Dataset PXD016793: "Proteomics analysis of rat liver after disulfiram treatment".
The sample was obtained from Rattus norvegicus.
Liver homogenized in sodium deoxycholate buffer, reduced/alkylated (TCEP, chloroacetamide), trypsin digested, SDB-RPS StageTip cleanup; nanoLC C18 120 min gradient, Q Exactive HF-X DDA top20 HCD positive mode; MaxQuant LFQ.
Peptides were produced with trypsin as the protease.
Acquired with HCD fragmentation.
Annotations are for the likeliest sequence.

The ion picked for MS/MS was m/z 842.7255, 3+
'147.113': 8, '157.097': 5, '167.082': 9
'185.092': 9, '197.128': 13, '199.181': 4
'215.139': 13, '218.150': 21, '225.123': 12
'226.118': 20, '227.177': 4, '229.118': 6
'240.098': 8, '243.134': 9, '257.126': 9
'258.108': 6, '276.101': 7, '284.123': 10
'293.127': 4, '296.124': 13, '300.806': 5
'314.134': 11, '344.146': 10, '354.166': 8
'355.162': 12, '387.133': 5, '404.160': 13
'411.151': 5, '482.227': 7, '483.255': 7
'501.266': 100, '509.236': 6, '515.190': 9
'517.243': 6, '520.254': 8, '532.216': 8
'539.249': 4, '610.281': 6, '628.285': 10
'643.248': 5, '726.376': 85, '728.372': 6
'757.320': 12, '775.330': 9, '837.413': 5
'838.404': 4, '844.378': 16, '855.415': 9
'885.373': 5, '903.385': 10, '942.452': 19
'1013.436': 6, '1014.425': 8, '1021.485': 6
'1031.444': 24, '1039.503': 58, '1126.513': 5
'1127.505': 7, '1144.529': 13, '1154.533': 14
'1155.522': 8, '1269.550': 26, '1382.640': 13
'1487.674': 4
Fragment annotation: {"y1 +K": 147.11, "y2 +A": 218.15, "y5 +PGE": 501.27, "y7 +PQ": 726.38, "y8 +E": 855.42, "y9 +S": 942.45, "y10 +P": 1039.50, "y10²⁺": 520.25, "y11 +D": 1154.53, "y12 +D": 1269.55, "y13 +L": 1382.64, "b2 +EL": 243.13, "b6": 775.33, "b7 +Q": 903.39, "b8 +Q": 1031.44, "b9 +I": 1144.53, "b12 +LDD": 1487.67, "y5-H2O": 483.26, "y8-H2O": 837.41, "y10-H2O": 1021.49, "b2-H2O": 225.12, "b3-H2O": 354.17, "b4-H2O": 482.23, "b5-H2O": 610.28, "b6-H2O": 757.32, "b7-H2O": 885.37, "b8-H2O": 1013.44, "b8-NH3": 1014.43, "b9-H2O": 1126.51, "b9-NH3": 1127.51, "a2": 215.14, "internal PS-CO": 157.10, "internal PS-H2O": 167.08, "internal PS": 185.09, "internal IL-CO": 199.18, "internal PQ": 226.12, "internal IL": 227.18, "internal LD": 229.12, "internal EQ-H2O": 240.10, "internal QQ": 257.13, "internal EQ": 258.11, "internal QM(+15.99)": 276.10, "internal PGE": 284.12, "internal PSE-H2O": 296.12, "internal PSE": 314.13, "internal LDD": 344.15, "internal EPQ": 355.16, "internal QQM(+15.99)": 404.16, "internal PQPGE": 509.24, "internal M(+15.99)QQI": 517.24, "internal QQM(+15.99)Q": 532.22, "internal PSEPQ": 539.25}
Likeliest peptide: ELEQQM(+15.99)QQILDDPSEPQPGEAK (prob. 99%)
Modified residues: oxidation on M6
Formula: C105H168N28O42S
Mass error: -1.8 ppm
Intensity explained: 89%
Source protein: Carnitine O-palmitoyltransferase 1, liver isoform (Cpt1a, P32198)
Organism: Rattus norvegicus
Order not fixed by the main ion series: E1-L2, E3-M6, P16-Q17, P18-E20